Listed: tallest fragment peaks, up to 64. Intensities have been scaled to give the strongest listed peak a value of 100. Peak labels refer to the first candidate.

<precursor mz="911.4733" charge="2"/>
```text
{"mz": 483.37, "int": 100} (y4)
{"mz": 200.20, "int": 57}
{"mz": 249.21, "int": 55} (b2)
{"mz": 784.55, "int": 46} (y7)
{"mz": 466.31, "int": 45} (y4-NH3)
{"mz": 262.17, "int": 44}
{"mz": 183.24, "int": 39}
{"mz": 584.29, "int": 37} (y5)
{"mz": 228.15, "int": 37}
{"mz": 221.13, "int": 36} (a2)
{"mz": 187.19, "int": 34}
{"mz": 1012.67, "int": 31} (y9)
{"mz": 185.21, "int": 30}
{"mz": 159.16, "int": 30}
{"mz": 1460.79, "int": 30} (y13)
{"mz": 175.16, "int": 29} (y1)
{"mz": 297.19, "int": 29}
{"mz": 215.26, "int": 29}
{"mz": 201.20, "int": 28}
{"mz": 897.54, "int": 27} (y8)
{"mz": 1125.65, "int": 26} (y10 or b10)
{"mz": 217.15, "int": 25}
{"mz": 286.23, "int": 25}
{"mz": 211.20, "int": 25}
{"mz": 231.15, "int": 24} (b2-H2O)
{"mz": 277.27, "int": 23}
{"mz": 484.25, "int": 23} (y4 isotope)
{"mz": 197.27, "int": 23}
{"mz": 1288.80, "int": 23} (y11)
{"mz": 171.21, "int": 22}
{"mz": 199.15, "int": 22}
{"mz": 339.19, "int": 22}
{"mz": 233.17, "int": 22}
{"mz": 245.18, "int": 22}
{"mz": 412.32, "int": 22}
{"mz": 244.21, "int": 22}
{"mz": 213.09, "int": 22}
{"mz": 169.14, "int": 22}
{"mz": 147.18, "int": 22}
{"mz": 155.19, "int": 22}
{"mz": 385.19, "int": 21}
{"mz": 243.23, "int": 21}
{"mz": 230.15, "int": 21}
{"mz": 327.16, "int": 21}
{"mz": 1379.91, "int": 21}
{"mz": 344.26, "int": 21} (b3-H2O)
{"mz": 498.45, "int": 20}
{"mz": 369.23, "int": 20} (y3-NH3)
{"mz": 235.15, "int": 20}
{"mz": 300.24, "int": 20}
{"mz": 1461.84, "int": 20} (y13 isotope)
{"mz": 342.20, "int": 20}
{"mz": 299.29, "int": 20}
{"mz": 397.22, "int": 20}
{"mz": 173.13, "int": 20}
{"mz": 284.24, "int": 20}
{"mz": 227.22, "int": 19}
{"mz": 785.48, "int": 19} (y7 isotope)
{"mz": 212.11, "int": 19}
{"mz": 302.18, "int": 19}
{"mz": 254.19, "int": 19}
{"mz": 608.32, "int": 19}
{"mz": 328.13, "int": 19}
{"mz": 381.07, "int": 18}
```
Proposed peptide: FTIGDYLDISITPPNR
P(correct): 99%
Molecular formula: C83H128N20O26 | Calculated monoisotopic mass: 1820.9309 Da | Backbone bonds with an ion: 9 of 15 | From protein: Histone deacetylase complex subunit SAP18 (LOC100576967, A0A7M7H7J7) | Organism: Apis mellifera | Precursor neutral mass: 1820.932 Da | Order not shown by the fragments: F1-T2, G4-D5, Y6-L7, S10-I11, P13-N15

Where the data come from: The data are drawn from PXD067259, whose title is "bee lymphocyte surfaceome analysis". Species sampled: Apis mellifera. Cleavage enzyme: trypsin. The mass spectrometer used was Orbitrap Exploris 240, with HCD as the fragmentation method. The fragment scans are low resolution (about ±0.5 m/z).